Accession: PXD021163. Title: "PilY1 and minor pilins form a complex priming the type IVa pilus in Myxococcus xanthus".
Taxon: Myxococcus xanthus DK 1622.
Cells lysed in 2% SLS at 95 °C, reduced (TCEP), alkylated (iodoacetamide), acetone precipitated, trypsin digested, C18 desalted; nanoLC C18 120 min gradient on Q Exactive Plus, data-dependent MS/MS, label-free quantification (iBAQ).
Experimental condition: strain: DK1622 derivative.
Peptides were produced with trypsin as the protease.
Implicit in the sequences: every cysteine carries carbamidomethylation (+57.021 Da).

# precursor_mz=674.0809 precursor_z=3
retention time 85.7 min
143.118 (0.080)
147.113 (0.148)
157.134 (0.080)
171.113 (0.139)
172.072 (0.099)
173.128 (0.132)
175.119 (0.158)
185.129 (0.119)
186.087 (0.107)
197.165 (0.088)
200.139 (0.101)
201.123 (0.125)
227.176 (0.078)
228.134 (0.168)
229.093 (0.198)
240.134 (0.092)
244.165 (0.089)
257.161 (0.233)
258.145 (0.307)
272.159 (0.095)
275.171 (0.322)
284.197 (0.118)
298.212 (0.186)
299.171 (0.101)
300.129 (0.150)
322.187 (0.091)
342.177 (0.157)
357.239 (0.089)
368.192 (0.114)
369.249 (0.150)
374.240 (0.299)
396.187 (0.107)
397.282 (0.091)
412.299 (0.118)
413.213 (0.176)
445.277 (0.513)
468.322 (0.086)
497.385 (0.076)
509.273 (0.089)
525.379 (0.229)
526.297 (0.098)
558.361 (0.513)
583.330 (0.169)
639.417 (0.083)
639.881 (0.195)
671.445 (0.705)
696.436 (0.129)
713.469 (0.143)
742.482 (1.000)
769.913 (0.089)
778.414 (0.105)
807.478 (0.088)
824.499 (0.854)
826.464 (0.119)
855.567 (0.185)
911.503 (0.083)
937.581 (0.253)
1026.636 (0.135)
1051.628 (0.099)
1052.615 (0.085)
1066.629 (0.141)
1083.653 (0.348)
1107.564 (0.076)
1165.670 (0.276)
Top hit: KIGLIGGGQIGGNLALLAVQK
Probability: 99%
PTMs: none
Chemical formula: C91H162N26O25
Calculated monoisotopic mass: 2019.2204 Da
Share of listed intensity explained: 78%
Bonds covered: 15 of 20
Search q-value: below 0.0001
Protein's organism: Myxococcus xanthus
Stretches of unproven order: K1-I5
Fragment matches: 143.118 (internal-IG-CO), 147.113 (y1), 157.134 (internal-LA-CO), 171.113 (internal-IG), 172.072 (internal-GN), 185.129 (internal-LA), 186.087 (internal-GQ), 200.139 (internal-NL-CO), 227.176 (internal-LI), 228.134 (internal-NL), 229.093 (internal-GGN), 257.161 (y2-H2O), 258.145 (y2-NH3), 275.171 (y2), 284.197 (internal-IGL), 298.212 (internal-LAL), 299.171 (internal-GQI), 300.129 (internal-GGGQ), 342.177 (internal-IGGN), 369.249 (internal-ALLA), 374.240 (y3), 397.282 (internal-IGLI), 445.277 (y4), 497.385 (a5), 525.379 (b5), 558.361 (y5), 639.417 (b7), 639.881 (b14²⁺), 671.445 (y6), 696.436 (b8), 742.482 (y7), 807.478 (b9-NH3), 824.499 (b9), 855.567 (y8), 937.581 (b10), 1026.636 (y10), 1051.628 (b12), 1066.629 (y11-NH3), 1083.653 (y11), 1165.670 (b13)